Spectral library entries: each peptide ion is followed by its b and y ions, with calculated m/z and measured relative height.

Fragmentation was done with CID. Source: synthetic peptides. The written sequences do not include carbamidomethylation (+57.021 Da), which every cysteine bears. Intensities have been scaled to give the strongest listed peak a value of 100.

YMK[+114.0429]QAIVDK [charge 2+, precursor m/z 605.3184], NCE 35
	262.140 : 35.0 [y2]
	295.111 : 10.0 [b2]
	361.208 : 53.0 [y3]
	425.218 : 1.0 [b6^2+]
	458.267 : 86.0 [y7^2+]
	474.292 : 29.0 [y4]
	474.752 : 4.0 [b7^2+]
	523.787 : 53.0 [y8^2+]
	532.266 : 2.0 [b8^2+]
	537.249 : 55.0 [b3]
	545.329 : 39.0 [y5]
	665.308 : 9.0 [b4]
	673.388 : 61.0 [y6]
	736.345 : 12.0 [b5]
	849.429 : 41.0 [b6]
	915.526 : 100.0 [y7]
	948.497 : 36.0 [b7]
	1046.566 : 6.0 [y8]
	1063.524 : 18.0 [b8]

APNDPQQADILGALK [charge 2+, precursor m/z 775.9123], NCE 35
	260.197 : 6.0 [y2]
	283.140 : 3.0 [b3]
	331.234 : 4.0 [y3]
	388.255 : 17.0 [y4]
	398.167 : 48.0 [b4]
	464.777 : 2.0 [y9^2+]
	495.220 : 5.0 [b5]
	501.340 : 11.0 [y5]
	528.806 : 3.0 [y10^2+]
	577.332 : 46.0 [y11^2+]
	614.424 : 19.0 [y6]
	623.278 : 5.0 [b6]
	634.846 : 6.0 [y12^2+]
	691.867 : 10.0 [y13^2+]
	729.451 : 15.0 [y7]
	740.394 : 57.0 [y14^2+]
	751.337 : 8.0 [b7]
	800.488 : 17.0 [y8]
	822.374 : 5.0 [b8]
	928.546 : 12.0 [y9]
	937.401 : 13.0 [b9]
	1050.485 : 6.0 [b10]
	1056.605 : 7.0 [y10]
	1153.658 : 100.0 [y11]
	1163.569 : 10.0 [b11]
	1220.591 : 3.0 [b12]
	1268.684 : 10.0 [y12]
	1291.628 : 8.0 [b13]
	1382.727 : 6.0 [y13]
	1404.712 : 6.0 [b14]

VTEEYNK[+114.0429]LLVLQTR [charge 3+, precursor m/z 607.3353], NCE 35
	201.123 : 6.0 [b2]
	259.158 : 3.0 [y4^2+]
	276.167 : 13.0 [y2]
	308.692 : 5.0 [y5^2+]
	330.166 : 2.0 [b3]
	365.235 : 7.0 [y6^2+]
	404.225 : 49.0 [y3]
	421.777 : 4.0 [y7^2+]
	459.209 : 9.0 [b4]
	489.730 : 4.0 [b7^2+]
	517.309 : 97.0 [y4]
	542.846 : 5.0 [y8^2+]
	546.272 : 27.0 [b8^2+]
	599.867 : 3.0 [y9^2+]
	616.378 : 100.0 [y5]
	622.272 : 10.0 [b5]
	652.348 : 39.0 [b10^2+]
	681.399 : 11.0 [y10^2+]
	708.890 : 22.0 [b11^2+]
	729.462 : 55.0 [y6]
	736.315 : 13.0 [b6]
	745.920 : 16.0 [y11^2+]
	772.920 : 6.0 [b12^2+]
	810.441 : 45.0 [y12^2+]
	823.443 : 6.0 [b13^2+]
	842.546 : 8.0 [y7]
	860.965 : 20.0 [y13^2+]
	978.453 : 8.0 [b7]
	1091.537 : 12.0 [b8]
	1204.621 : 6.0 [b9]
	1303.689 : 2.0 [b10]

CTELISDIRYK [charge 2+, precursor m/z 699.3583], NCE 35
	262.086 : 9.2 [b2]
	310.176 : 6.2 [y2]
	391.128 : 29.2 [b3]
	447.756 : 1.5 [y7^2+]
	466.277 : 13.8 [y3]
	504.212 : 43.1 [b4]
	544.774 : 4.6 [b9^2+]
	568.819 : 18.5 [y9^2+]
	579.361 : 83.1 [y4]
	617.296 : 21.5 [b5]
	619.343 : 7.7 [y10^2+]
	626.306 : 9.2 [b10^2+]
	694.388 : 4.6 [y5]
	781.420 : 100.0 [y6]
	819.355 : 13.8 [b7]
	894.504 : 55.4 [y7]
	932.439 : 4.6 [b8]
	1007.588 : 33.8 [y8]
	1088.541 : 12.3 [b9]
	1136.631 : 20.0 [y9]
	1251.604 : 12.3 [b10]

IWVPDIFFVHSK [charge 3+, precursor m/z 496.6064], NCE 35
	234.145 : 2.0 [y2]
	300.171 : 33.0 [b2]
	309.174 : 1.0 [y5^2+]
	371.204 : 2.0 [y3]
	382.708 : 5.0 [y6^2+]
	399.239 : 8.0 [b3]
	439.250 : 13.0 [y7^2+]
	470.272 : 4.0 [y4]
	545.290 : 49.0 [y9^2+]
	594.824 : 100.0 [y10^2+]
	611.319 : 4.0 [b5]
	617.341 : 10.0 [y5]
	627.837 : 2.0 [b10^2+]
	687.864 : 35.0 [y11^2+]
	724.403 : 7.0 [b6]
	764.409 : 4.0 [y6]
	871.471 : 2.0 [b7]
	1089.573 : 4.0 [y9]

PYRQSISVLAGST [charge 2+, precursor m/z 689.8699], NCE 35
	207.098 : 1.4 [y2]
	261.123 : 1.4 [b2]
	264.119 : 1.4 [y3]
	335.156 : 9.5 [y4]
	373.203 : 2.7 [b6^2+]
	416.719 : 6.8 [b7^2+]
	417.224 : 10.8 [b3]
	448.240 : 28.4 [y5]
	466.253 : 20.3 [b8^2+]
	522.795 : 41.9 [b9^2+]
	545.283 : 17.6 [b4]
	547.309 : 10.8 [y6]
	558.314 : 36.5 [b10^2+]
	559.812 : 6.8 [y11^2+]
	586.825 : 33.8 [b11^2+]
	630.341 : 100.0 [b12^2+]
	632.315 : 18.9 [b5]
	634.341 : 17.6 [y7]
	641.344 : 6.8 [y12^2+]
	745.399 : 50.0 [b6]
	747.425 : 2.7 [y8]
	832.431 : 14.9 [b7]
	834.457 : 4.1 [y9]
	931.500 : 86.5 [b8]
	962.515 : 4.1 [y10]
	1044.584 : 87.8 [b9]
	1115.621 : 27.0 [b10]
	1118.616 : 5.4 [y11]
	1172.642 : 17.6 [b11]
	1259.674 : 2.7 [b12]

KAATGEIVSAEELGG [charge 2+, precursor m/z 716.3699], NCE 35
	246.145 : 4.0 [y3]
	372.224 : 5.0 [b4]
	375.187 : 3.0 [y4]
	385.724 : 1.0 [b8^2+]
	429.246 : 2.0 [b5]
	504.230 : 7.0 [y5]
	529.280 : 6.0 [b11^2+]
	558.288 : 11.0 [b6]
	575.267 : 6.0 [y6]
	593.801 : 65.0 [b12^2+]
	650.343 : 100.0 [b13^2+]
	662.299 : 33.0 [y7]
	671.372 : 21.0 [b7]
	678.854 : 61.0 [b14^2+]
	761.368 : 14.0 [y8]
	770.441 : 63.0 [b8]
	857.473 : 13.0 [b9]
	874.452 : 6.0 [y9]
	928.510 : 19.0 [b10]
	1057.552 : 17.0 [b11]
	1060.516 : 2.0 [y11]
	1161.563 : 3.0 [y12]
	1186.595 : 34.0 [b12]
	1232.600 : 1.0 [y13]

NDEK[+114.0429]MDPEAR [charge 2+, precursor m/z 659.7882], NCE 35
	230.077 : 8.0 [b2]
	246.156 : 10.0 [y2]
	294.143 : 2.0 [y5^2+]
	359.120 : 10.0 [b3]
	366.653 : 1.0 [b5^2+]
	375.199 : 3.0 [y3]
	424.166 : 3.0 [b6^2+]
	472.251 : 79.0 [y4]
	480.732 : 8.0 [y7^2+]
	537.214 : 8.0 [b8^2+]
	545.253 : 24.0 [y8^2+]
	572.732 : 5.0 [b9^2+]
	587.278 : 48.0 [y5]
	601.258 : 39.0 [b4]
	602.767 : 100.0 [y9^2+]
	718.319 : 46.0 [y6]
	732.298 : 15.0 [b5]
	847.325 : 43.0 [b6]
	944.378 : 5.0 [b7]
	960.457 : 19.0 [y7]
	1073.420 : 12.0 [b8]
	1089.499 : 6.0 [y8]
	1144.458 : 7.0 [b9]

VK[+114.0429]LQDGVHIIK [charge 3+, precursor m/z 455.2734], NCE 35
	147.113 : 9.7 [y1]
	171.610 : 4.3 [b2^2+]
	187.144 : 1.1 [y3^2+]
	228.152 : 6.5 [b3^2+]
	255.674 : 26.9 [y4^2+]
	260.197 : 9.7 [y2]
	292.182 : 1.1 [b4^2+]
	305.208 : 3.2 [y5^2+]
	333.719 : 100.0 [y6^2+]
	342.214 : 15.1 [b2]
	349.695 : 7.5 [b5^2+]
	373.281 : 15.1 [y3]
	378.206 : 10.7 [b6^2+]
	391.232 : 7.5 [y7^2+]
	427.740 : 14.0 [b7^2+]
	455.298 : 1.1 [b3]
	496.270 : 29.0 [b8^2+]
	510.340 : 50.5 [y4]
	511.803 : 81.7 [y9^2+]
	552.812 : 38.7 [b9^2+]
	583.356 : 4.3 [b4]
	609.408 : 43.0 [y5]
	632.872 : 32.3 [y10^2+]
	666.430 : 11.8 [y6]
	698.383 : 36.6 [b5]
	755.405 : 11.8 [b6]
	781.457 : 17.2 [y7]
	854.473 : 6.5 [b7]
	991.532 : 1.1 [b8]
	1022.599 : 1.1 [y9]